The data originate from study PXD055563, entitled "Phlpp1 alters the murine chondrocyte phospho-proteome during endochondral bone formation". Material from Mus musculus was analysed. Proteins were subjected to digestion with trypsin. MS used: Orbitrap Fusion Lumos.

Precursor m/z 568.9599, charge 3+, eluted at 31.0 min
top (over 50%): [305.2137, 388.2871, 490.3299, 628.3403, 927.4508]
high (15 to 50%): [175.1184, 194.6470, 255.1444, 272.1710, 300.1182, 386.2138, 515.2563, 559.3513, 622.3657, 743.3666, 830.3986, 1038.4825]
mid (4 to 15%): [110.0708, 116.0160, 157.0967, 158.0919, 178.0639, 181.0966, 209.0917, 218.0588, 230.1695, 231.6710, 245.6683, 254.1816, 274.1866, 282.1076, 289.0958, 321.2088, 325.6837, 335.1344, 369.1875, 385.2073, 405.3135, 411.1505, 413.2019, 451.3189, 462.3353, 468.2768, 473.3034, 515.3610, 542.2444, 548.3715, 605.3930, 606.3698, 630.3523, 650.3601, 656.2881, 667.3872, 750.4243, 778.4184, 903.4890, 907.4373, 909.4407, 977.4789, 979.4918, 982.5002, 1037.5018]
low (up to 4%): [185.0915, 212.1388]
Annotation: 175.1184 y(1), 272.1710 y(2), 386.2138 y(3), 515.2563 y(4), 628.3403 y(5), 743.3666 y(6), 830.3986 y(7), 927.4508 y(8), 490.3299 b(2), 245.6683 b(2)(2+), 650.3601 b(3), 325.6837 b(3)(2+), 778.4184 b(4), 158.0919 y(1)-NH3, 255.1444 y(2)-NH3, 369.1875 y(3)-NH3, 909.4407 y(8)-H2O, 1037.5018 y(9)-H2O, 1038.4825 y(9)-NH3, 473.3034 b(2)-NH3, 405.3135 a(1), 462.3353 a(2), 622.3657 a(3), 750.4243 a(4), 157.0967 internal PS-CO, 185.0915 internal PS, 218.0588 internal GC(cam), 282.1076 internal PSD-H2O, 289.0958 internal C(cam)Q, 300.1182 internal PSD, 413.2019 internal PSDI, 542.2444 internal PSDIE, 656.2881 internal PSDIEN, 305.2137 tag ion
Interpretation: (tmtpro)-KGC(cam)QPSDIENPR
Assignment confidence: low
Close rivals: K(tmtpro)GC(cam)QPSDIENPR, low
Organism: Mus musculus
Observed mass: 1703.858 Da